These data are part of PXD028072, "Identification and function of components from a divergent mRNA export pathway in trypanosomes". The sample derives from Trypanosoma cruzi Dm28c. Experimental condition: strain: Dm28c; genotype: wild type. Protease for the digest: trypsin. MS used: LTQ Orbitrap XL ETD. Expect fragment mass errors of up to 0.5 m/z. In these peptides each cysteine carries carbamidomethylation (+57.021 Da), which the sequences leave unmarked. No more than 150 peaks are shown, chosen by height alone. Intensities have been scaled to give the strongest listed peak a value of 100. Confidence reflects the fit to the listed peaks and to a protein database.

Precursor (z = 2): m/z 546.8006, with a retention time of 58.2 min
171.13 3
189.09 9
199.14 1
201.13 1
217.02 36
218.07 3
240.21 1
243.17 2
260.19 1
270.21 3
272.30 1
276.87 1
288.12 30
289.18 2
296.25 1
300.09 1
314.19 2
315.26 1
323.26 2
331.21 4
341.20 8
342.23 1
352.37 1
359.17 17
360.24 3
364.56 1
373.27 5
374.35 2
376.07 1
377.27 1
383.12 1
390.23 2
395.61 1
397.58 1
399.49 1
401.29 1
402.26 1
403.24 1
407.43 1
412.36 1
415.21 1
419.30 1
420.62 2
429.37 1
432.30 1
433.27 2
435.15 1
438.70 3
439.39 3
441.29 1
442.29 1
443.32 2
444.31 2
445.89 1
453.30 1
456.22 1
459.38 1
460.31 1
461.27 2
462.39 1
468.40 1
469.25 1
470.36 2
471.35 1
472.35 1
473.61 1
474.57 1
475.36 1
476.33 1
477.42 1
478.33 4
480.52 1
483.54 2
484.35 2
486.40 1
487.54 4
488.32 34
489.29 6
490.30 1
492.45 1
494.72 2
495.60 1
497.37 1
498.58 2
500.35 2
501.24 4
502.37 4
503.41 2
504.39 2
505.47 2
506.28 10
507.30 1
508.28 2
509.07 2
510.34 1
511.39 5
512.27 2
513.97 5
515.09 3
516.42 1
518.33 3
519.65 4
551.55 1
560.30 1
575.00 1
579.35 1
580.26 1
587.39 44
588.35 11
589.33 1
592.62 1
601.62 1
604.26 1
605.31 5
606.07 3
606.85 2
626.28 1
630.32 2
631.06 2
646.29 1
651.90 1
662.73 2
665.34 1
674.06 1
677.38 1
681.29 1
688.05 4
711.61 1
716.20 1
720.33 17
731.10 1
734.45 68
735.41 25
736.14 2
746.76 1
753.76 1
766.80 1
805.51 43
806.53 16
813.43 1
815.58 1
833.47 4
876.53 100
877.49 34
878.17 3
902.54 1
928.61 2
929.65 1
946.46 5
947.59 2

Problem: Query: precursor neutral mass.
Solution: Multiplying (m/z − 1.00728) by 2 gives a neutral mass of 1091.587 Da.

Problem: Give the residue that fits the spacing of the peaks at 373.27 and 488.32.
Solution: The gap equals 115.05 and corresponds to aspartate (D), which has a residue mass of 115.03.

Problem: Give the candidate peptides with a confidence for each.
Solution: SEAAFVDLLK
Match probability: 0.99

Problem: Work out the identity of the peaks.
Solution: y8 (876.53), y6 (734.45), y5 (587.39), y7 (805.51), b2 (217.02), y8 M+1 (877.49), y4 (488.32), b3 (288.12), y6 M+1 (735.41), b4 (359.17), b7 (720.33), y7 M+1 (806.53), y5 M+1 (588.35), b5 (506.28), a2 (189.09), b4-H2O (341.20), y4 M+1 (489.29), b9 (946.46), b6 (605.31), y3 (373.27), a5 (478.33), a4 (331.21), b8 (833.47), b4 M+1 (360.24), b3-H2O (270.21), b9 M+1 (947.59), b9-H2O (928.61), b5 M+1 (507.30), b9-H2O M+1 (929.65)

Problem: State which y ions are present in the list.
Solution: y3, y4, y5, y6, y7 and y8.

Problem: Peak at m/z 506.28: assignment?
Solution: m/z 506.28: b5, the first 5 residues (SEAAF), charge 1+.